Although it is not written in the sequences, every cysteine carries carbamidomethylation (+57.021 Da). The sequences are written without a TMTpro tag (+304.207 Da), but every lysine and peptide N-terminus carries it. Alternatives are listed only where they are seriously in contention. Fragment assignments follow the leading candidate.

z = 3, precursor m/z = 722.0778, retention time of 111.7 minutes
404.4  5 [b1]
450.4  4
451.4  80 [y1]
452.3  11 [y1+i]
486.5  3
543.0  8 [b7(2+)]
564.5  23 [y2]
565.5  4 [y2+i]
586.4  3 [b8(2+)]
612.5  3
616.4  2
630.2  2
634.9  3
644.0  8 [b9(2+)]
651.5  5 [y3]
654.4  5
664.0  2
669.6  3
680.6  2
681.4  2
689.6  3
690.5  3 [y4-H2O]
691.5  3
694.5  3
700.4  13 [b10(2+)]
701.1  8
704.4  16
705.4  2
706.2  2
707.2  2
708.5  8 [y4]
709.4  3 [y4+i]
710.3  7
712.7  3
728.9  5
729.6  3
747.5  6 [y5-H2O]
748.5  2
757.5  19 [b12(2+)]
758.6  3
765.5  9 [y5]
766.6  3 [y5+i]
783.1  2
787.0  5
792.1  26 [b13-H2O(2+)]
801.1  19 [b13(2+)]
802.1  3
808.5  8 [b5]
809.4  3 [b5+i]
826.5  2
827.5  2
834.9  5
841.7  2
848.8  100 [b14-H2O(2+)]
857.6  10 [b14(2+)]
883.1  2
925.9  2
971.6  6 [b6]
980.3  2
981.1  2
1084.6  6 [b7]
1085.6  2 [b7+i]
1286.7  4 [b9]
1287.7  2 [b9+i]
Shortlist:
1) VFAN[Deamidated]AYLSDLGGSIK | 95%
Mass error: +2.0 ppm
Share of listed intensity explained: 76%
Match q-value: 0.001
Protein: Aldehyde dehydrogenase 1A1 (Aldh1a1, P51647)
Location: 114-128
Residues whose order the peaks leave open: F2-A5

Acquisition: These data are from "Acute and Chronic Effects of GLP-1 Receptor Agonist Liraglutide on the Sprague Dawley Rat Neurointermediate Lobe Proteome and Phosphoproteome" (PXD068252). Taxon: Rattus norvegicus. Trypsin digestion, TMTpro 16-plex labelling, high pH reversed-phase fractionation (20 fractions), optional TiO2/FeNTA phosphopeptide enrichment, nano-LC-MS/MS on Orbitrap Fusion Lumos. Sample details: material: neurointermediate lobe of pituitary; strain: Sprague Dawley; fraction: 12. Digestion enzyme: trypsin. Fragmentation: CID; instrument: Orbitrap Fusion Lumos. Fragment masses are of low resolution, good to about 0.5 m/z.